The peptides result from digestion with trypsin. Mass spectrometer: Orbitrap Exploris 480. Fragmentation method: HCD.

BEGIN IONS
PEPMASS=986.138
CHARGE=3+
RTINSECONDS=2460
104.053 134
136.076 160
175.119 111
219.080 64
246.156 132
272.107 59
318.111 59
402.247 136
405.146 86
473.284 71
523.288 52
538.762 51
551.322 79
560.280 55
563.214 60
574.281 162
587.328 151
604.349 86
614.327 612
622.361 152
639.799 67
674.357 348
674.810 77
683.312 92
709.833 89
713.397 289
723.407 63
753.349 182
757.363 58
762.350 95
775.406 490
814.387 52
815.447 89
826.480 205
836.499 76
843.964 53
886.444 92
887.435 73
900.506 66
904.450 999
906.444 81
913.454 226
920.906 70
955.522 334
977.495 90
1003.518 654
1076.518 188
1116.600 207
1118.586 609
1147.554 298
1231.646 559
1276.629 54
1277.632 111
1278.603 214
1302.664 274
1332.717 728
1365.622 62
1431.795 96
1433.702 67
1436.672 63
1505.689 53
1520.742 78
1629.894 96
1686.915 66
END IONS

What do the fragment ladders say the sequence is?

With a charge of 3+, the precursor at m/z 986.138 amounts to 2955.392 Da as a neutral molecule.

y series, C-terminal end first, starting from the mass of water plus a proton (19.018):
y1 175.119: +156.101 = R
y2 246.156: +71.037 = A
y4 473.284: +227.128 = a mass that would fit A + R, or L/I + N, or Q + V
y5 587.328: +114.044 = N
y6 674.357: +87.029 = S
y7 775.406: +101.049 = T
y8 904.450: +129.044 = E
y9 1003.518: +99.068 = V
y10 1116.600: +113.082 = L/I
y? 1302.664: +186.064 = a mass that would fit W, or A + D, or E + G
y? 1433.702: +131.038 = M
y? 1520.742: +87.040 = S
Whole peptide (MH+) minus the last y ion: 1435.66 = an unassigned stretch

The b ladder begins at 1.007 (a proton) and is read from the N-terminus:
b? 757.363: +756.356 = an unassigned stretch
b? 814.387: +57.024 = G
b? 913.454: +99.067 = V
b? 1076.518: +163.064 = Y
b? 1147.554: +71.036 = A
b? 1278.603: +131.049 = M
b? 1365.622: +87.019 = S
b? 1436.672: +71.050 = A

Sequence with mass gaps: [756.356 Da]GVYAMSASM[186.064 Da]LVETSN[227.128 Da]AR. L is written for L/I.

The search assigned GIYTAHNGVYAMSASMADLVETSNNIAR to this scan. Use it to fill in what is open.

756.356 = GIYTAHN (calculated 756.355)
186.064 = AD (calculated 186.064)
227.128 = NI (calculated 227.127)
The peptide's calculated mass is 2955.385 Da.

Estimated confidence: firm
Peaks accounted for: immonium M = 104.053 | immonium Y = 136.076 | y1 = 175.119 | internal-MS = 219.080 | y2 = 246.156 | internal-MAD = 318.111 | internal-SMAD = 405.146 | y4 = 473.284 | b10^2 = 538.762 | b11^2 = 574.281 | y5 = 587.328 | b12^2 = 639.799 | y6 = 674.357 | b13-NH3^2 = 674.810 | b13^2 = 683.312 | b14-H2O^2 = 709.833 | b15-H2O^2 = 753.349 | b7 = 757.363 | b15^2 = 762.350 | y7 = 775.406 | b8 = 814.387 | y8-H2O = 886.444 | y8 = 904.450 | b9 = 913.454 | b18^2 = 920.906 | y9 = 1003.518 | b10 = 1076.518 | y10 = 1116.600 | b11 = 1147.554 | b12 = 1278.603 | y12 = 1302.664 | b13 = 1365.622 | y13 = 1433.702 | b14 = 1436.672 | b15-H2O = 1505.689 | y14 = 1520.742
Further peaks fit a co-eluting peptide: ATIGPTVTLYEIVPDAGVR, 2+, precursor 986.54. Ions: y4 = 402.247 | y6 = 614.327 | y7 = 713.397 | y8 = 826.480 | y9 = 955.522 | y10 = 1118.586 | y12 = 1332.717 | y13 = 1431.795 | y15 = 1629.894 | y16 = 1686.915